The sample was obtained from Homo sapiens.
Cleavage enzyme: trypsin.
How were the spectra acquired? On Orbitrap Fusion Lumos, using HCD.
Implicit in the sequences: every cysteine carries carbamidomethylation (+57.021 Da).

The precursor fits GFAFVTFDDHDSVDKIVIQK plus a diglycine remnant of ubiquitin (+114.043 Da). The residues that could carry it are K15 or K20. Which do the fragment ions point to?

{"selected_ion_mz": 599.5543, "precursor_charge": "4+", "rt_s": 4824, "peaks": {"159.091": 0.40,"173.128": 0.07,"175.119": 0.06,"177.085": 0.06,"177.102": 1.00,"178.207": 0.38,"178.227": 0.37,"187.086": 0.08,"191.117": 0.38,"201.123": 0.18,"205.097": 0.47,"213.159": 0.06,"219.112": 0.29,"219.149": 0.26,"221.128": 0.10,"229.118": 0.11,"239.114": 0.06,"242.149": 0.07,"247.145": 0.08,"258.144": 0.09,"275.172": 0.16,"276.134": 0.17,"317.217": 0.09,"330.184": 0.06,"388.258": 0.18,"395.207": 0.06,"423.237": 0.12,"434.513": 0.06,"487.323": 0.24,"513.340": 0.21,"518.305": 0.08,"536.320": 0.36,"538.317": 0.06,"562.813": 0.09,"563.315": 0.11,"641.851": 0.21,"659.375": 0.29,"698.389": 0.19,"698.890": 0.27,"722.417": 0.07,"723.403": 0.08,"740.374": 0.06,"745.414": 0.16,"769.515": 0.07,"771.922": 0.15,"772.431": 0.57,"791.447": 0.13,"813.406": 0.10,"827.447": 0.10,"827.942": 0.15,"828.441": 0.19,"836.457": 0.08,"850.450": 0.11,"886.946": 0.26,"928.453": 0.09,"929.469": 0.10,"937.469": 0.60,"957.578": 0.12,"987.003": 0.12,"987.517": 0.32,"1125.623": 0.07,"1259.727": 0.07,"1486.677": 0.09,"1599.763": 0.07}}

Judged by y(2) at 275.172, y(3) at 388.258 and y(4) at 487.323, the fit is to K15 and not to K20. Answer: K15 (GFAFVTFDDHDSVDK(gg)IVIQK).

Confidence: almost certain
Fragment matches: 177.102 a(2); 187.086 b(2)-18; 205.097 b(2); 258.144 y(2)-17; 275.172 y(2); 276.134 b(3); 388.258 y(3); 487.323 y(4); 698.389 y(11)^2; 698.890 y(11)^2+i; 813.406 y(13)^2; 886.946 y(14)^2; 928.453 y(15)-18^2; 937.469 y(15)^2; 957.578 y(7); 987.003 y(16)^2